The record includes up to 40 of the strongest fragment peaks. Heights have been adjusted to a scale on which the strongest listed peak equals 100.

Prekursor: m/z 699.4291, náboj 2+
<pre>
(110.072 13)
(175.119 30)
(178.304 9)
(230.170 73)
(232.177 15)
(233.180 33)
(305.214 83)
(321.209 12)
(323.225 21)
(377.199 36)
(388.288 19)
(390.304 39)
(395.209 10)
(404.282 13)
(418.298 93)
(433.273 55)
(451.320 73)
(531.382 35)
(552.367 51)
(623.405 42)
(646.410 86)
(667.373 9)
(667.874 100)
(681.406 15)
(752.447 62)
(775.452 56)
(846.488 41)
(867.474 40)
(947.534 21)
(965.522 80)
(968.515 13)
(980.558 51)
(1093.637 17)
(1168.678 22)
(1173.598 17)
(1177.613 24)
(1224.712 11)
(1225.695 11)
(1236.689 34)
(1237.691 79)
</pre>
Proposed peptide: [+304.2071]-LLDEATK[+304.2071] (99%)
PTMs: a TMTpro tag on the N-terminus and a TMTpro tag on K7
Error: +1.0 ppm
Intensity explained: 50%
Taxon: Mus musculus
Observed mass: 1396.844 Da
Assignments:
<pre>
(110.072 13) "unassigned"
(175.119 30) "unassigned"
(178.304 9) "unassigned"
(230.170 73) "unassigned"
(232.177 15) "unassigned"
(233.180 33) "unassigned"
(305.214 83) "cleaved tag"
(321.209 12) "unassigned"
(323.225 21) "unassigned"
(377.199 36) "unassigned"
(388.288 19) "unassigned"
(390.304 39) "a1"
(395.209 10) "unassigned"
(404.282 13) "unassigned"
(418.298 93) "b1"
(433.273 55) "unassigned"
(451.320 73) "y1"
(531.382 35) "b2"
(552.367 51) "y2"
(623.405 42) "y3"
(646.410 86) "b3"
(667.373 9) "unassigned"
(667.874 100) "unassigned"
(681.406 15) "unassigned"
(752.447 62) "y4"
(775.452 56) "b4"
(846.488 41) "b5"
(867.474 40) "y5"
(947.534 21) "b6"
(965.522 80) "unassigned"
(968.515 13) "unassigned"
(980.558 51) "y6"
(1093.637 17) "unassigned"
(1168.678 22) "unassigned"
(1173.598 17) "unassigned"
(1177.613 24) "unassigned"
(1224.712 11) "unassigned"
(1225.695 11) "unassigned"
(1236.689 34) "unassigned"
(1237.691 79) "unassigned"
</pre>

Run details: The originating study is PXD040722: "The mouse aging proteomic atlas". The sample is from Mus musculus. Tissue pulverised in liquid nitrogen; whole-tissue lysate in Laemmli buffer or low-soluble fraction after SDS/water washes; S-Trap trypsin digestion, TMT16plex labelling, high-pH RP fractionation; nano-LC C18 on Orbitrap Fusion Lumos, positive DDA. Experimental condition: strain: C57BL/6J; genotype: wild type; mixed in run: ages 6, 15, 24 and 30 months. The enzyme used for digestion was trypsin. For these measurements the instrument was Orbitrap Fusion Lumos.